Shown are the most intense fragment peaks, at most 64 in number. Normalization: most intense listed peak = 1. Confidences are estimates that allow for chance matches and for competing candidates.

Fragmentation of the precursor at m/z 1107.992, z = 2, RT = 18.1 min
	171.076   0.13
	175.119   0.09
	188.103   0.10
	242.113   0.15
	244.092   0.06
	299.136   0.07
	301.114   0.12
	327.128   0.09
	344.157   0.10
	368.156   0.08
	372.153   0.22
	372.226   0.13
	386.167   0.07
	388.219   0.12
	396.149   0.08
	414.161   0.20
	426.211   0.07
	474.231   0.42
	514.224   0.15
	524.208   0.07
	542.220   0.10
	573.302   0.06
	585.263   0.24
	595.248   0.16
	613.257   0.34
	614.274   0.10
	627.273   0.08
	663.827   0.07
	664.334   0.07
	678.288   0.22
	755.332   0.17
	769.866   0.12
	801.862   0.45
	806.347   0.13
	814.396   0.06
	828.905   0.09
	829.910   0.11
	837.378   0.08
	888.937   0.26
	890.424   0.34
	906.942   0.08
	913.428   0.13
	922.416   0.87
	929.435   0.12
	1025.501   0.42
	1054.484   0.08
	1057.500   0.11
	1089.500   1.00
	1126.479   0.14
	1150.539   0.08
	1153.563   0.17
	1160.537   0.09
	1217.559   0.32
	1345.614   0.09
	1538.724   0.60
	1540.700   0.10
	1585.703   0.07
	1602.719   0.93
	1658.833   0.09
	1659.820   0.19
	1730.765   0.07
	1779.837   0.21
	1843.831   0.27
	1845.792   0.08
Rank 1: GDAGAP[+15.9949]GAP[+15.9949]GSQGAP[+15.9949]GLQGM[+15.9949]P[+15.9949]GER
Match probability: 0.75
Could also be: anything else (0.25)
Assigned peaks: 171.08 internal P[+15.9949]G, 175.12 y1, 242.11 internal GAP[+15.9949], 244.09 b3, 299.14 internal GAP[+15.9949]G, 301.11 b4, 344.16 y3-NH3, 372.15 b5, 386.17 internal P[+15.9949]GSQ, 474.23 y4, 514.22 a7, 524.21 b7-H2O, 542.22 b7, 585.26 a8, 595.25 b8-H2O, 613.26 b8, 678.29 y6, 769.87 y16-CH4SO^2, 801.86 y16^2, 806.35 y7, 837.38 y17^2, 922.42 y19^2, 1025.50 y10-CH4SO, 1089.50 y10, 1126.48 b14, 1153.56 y12-CH4SO, 1160.54 y11, 1217.56 y12, 1345.61 y13, 1538.72 y16-CH4SO, 1585.70 y16-NH3, 1602.72 y16, 1730.77 y18, 1779.84 y19-CH4SO, 1843.83 y19

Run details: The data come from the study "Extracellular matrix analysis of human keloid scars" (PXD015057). Organism: Homo sapiens. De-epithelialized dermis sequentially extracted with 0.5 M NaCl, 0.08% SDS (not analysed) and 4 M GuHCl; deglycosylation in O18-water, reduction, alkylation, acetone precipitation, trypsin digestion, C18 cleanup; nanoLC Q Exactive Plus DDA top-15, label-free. Experimental condition: material: dermis (de-epithelialized skin); extract: 4 M guanidine hydrochloride (integral ECM fraction). The proteins underwent trypsin digestion.